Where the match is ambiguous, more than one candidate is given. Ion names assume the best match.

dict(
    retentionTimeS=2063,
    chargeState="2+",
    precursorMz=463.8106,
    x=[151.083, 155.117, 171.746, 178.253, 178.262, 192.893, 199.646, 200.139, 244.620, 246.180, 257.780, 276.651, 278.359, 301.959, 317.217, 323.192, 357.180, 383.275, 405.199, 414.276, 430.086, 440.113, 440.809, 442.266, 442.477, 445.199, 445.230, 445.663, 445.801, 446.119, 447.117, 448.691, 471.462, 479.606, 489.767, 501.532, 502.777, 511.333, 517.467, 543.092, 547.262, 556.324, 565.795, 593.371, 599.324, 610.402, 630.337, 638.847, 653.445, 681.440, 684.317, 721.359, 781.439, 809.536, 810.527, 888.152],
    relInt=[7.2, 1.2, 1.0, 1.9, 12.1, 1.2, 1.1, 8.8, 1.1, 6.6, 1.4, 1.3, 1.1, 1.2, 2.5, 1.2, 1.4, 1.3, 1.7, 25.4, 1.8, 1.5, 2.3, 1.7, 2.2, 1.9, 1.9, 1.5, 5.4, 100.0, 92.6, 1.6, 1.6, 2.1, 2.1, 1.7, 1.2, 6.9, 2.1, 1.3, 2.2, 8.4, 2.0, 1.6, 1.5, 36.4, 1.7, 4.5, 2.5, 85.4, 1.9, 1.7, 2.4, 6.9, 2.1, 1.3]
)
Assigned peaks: y2 = 246.180; y3 = 317.217; b3 = 383.275; b5 = 511.333; b6 = 610.402; b7 = 681.440; b8 = 809.536; b6-NH3 = 593.371; a7 = 653.445
Likeliest peptide: RILGAVAKV (confidence 99%)
Modifications: none
Formula: C42H79N13O10
Theoretical neutral mass: 925.6073 Da
Mass error: -0.7 ppm
Share of listed intensity explained: 31%
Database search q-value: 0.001
Protein match: Vinculin (VCL, P18206)
Residues: 823-831
Protein's organism: Homo sapiens
Measured neutral mass: 925.607 Da

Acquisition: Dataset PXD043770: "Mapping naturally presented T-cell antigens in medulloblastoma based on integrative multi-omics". The material is from Homo sapiens. Conditions of this sample: material: brain tumor tissue; clinical group: medulloblastoma; extract: HLA class I immunoprecipitation (W6/32). Digestion enzyme: none used. Measured on Orbitrap Fusion Lumos (CID).